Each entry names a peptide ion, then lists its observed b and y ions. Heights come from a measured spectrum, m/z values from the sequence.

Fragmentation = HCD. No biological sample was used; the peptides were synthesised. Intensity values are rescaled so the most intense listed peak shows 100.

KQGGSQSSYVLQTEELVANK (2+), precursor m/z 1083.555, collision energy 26
'1834.918': 25 [b17]
'1493.785': 25 [y13]
'1263.633': 50 [b12]
'1144.621': 50 [y10]
'1135.574': 50 [b11]
'1031.537': 25 [y9]
'1022.490': 50 [b10]
'1019.508': 25 [y19++]
'923.422': 50 [b9]
'903.478': 25 [y8]
'868.429': 50 [b16++]
'544.345': 25 [y5]
'431.261': 25 [y4]
'332.193': 100 [y3]
'261.156': 50 [y2]

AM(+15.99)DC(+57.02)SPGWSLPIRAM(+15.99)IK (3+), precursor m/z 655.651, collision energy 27
'1384.777': 1 [y12]
'1044.623': 4 [y9]
'957.591': 2 [y8]
'947.455': 1 [y16++]
'873.937': 100 [y15++]
'844.507': 15 [y7]
'816.423': 26 [y14++]
'736.408': 32 [y13++]
'692.892': 57 [y12++]
'644.366': 5 [y11++]
'615.855': 2 [y10++]
'581.169': 3 [b5]
'522.815': 6 [y9++]
'494.137': 2 [b4]
'479.299': 2 [y8++]
'422.757': 4 [y7++]
'334.107': 10 [b3]
'219.080': 18 [b2]
'147.113': 2 [y1]

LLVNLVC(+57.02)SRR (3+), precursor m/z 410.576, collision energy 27
'558.819': 32 [y9++]
'502.277': 100 [y8++]
'452.743': 24 [y7++]
'395.721': 4 [y6++]
'339.179': 1 [y5++]
'227.175': 9 [b2]
'175.119': 3 [y1]

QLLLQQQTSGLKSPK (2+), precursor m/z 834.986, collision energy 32
'1427.822': 26 [y13]
'1314.738': 45 [y12]
'1201.654': 50 [y11]
'1073.595': 43 [y10]
'945.536': 30 [y9]
'817.478': 45 [y8]
'770.956': 7 [y14++]
'716.430': 19 [y7]
'714.414': 17 [y13++]
'657.872': 20 [y12++]
'629.398': 12 [y6]
'468.318': 10 [b4]
'459.293': 16 [y4]
'355.234': 100 [b3]
'331.198': 49 [y3]
'244.166': 71 [y2]
'242.150': 88 [b2]
'147.113': 29 [y1]

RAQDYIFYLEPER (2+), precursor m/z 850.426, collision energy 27
'1543.743': 7 [y12]
'1525.732': 12 [b12]
'1299.637': 51 [b10]
'1229.620': 76 [y9]
'1170.594': 9 [b9]
'1066.557': 3 [y8]
'1057.510': 8 [b8]
'953.473': 3 [y7]
'894.447': 8 [b7]
'806.404': 4 [y6]
'747.378': 4 [b6]
'634.294': 2 [b5]
'530.257': 2 [y4]
'471.231': 100 [b4]
'401.214': 65 [y3]
'175.119': 28 [y1]

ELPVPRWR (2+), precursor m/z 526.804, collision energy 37
'878.488': 2 [b7]
'810.473': 36 [y6]
'713.421': 5 [y5]
'692.409': 3 [b6]
'614.352': 27 [y4]
'462.282': 45 [y7++]
'405.740': 100 [y6++]
'361.198': 6 [y2]
'357.214': 3 [y5++]
'340.187': 5 [b3]
'307.680': 18 [y4++]
'243.134': 11 [b2]
'175.119': 22 [y1]

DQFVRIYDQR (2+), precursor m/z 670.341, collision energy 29
'1165.564': 4 [b9]
'1037.505': 88 [b8]
'922.478': 13 [b7]
'694.352': 4 [y5]
'646.331': 3 [b5]
'612.828': 83 [y9++]
'581.268': 3 [y4]
'548.799': 3 [y8++]
'418.204': 3 [y3]
'391.161': 5 [b3]
'303.178': 100 [y2]
'244.093': 11 [b2]
'175.119': 9 [y1]

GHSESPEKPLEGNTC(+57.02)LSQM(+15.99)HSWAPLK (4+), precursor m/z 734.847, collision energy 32
'1313.667': 4 [y11]
'1200.583': 10 [y10]
'1113.551': 4 [y9]
'1042.998': 22 [y18++]
'994.472': 6 [y17++]
'985.492': 6 [y8]
'937.930': 12 [y16++]
'914.767': 12 [y24+++]
'873.409': 16 [y15++]
'868.899': 4 [b16++]
'852.385': 14 [b8]
'844.898': 2 [y14++]
'842.742': 2 [y22+++]
'838.457': 16 [y7]
'813.731': 4 [y21+++]
'787.876': 6 [y13++]
'781.380': 4 [y20+++]
'775.007': 4 [b21+++]
'738.366': 12 [y19+++]
'732.342': 4 [b14++]
'724.290': 20 [b7]
'701.398': 16 [y6]
'695.668': 14 [y18+++]
'681.818': 4 [b13++]
'657.337': 8 [y11++]
'624.796': 2 [b12++]
'614.366': 6 [y5]
'600.795': 6 [y10++]
'596.286': 2 [b11++]
'531.764': 2 [b10++]
'498.194': 29 [b5]
'493.250': 2 [y8++]
'475.222': 4 [b9++]
'428.287': 16 [y4]
'419.732': 6 [y7++]
'411.162': 10 [b4]
'357.250': 63 [y3]
'282.120': 20 [b3]
'260.197': 8 [y2]
'195.088': 100 [b2]
'147.113': 39 [y1]

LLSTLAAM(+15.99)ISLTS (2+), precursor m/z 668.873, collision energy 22
'1130.649': 13 [b11]
'1017.565': 16 [b10]
'930.533': 20 [b9]
'809.407': 13 [y8]
'738.370': 16 [y7]
'667.333': 18 [y6]
'599.376': 18 [b6]
'528.339': 16 [b5]
'415.255': 16 [b4]
'407.214': 11 [y4]
'320.182': 13 [y3]
'314.207': 7 [b3]
'227.175': 31 [b2]
'207.098': 100 [y2]
'106.050': 20 [y1]

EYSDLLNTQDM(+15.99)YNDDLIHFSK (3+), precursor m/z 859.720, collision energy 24
'1143.023': 17 [y19++]
'1099.507': 8 [y18++]
'1088.537': 4 [y9]
'1041.994': 6 [y17++]
'985.452': 23 [y16++]
'974.494': 2 [y8]
'928.910': 29 [y15++]
'871.888': 19 [y14++]
'859.467': 100 [y7]
'821.364': 3 [y13++]
'757.335': 2 [y12++]
'721.340': 4 [b6]
'631.356': 3 [y5]
'608.256': 3 [b5]
'518.272': 8 [y4]
'495.172': 3 [b4]
'381.213': 6 [y3]
'293.113': 6 [b2]
'234.145': 4 [y2]
'147.113': 5 [y1]

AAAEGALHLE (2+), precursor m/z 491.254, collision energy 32
'910.463': 6 [y9]
'839.426': 42 [y8]
'768.389': 30 [y7]
'721.363': 1 [b8]
'639.346': 76 [y6]
'582.325': 9 [y5]
'511.287': 16 [y4]
'420.217': 3 [y8++]
'400.183': 2 [b5]
'398.203': 57 [y3]
'384.698': 2 [y7++]
'343.161': 4 [b4]
'261.145': 7 [y2]
'214.119': 33 [b3]
'148.060': 10 [y1]
'143.081': 100 [b2]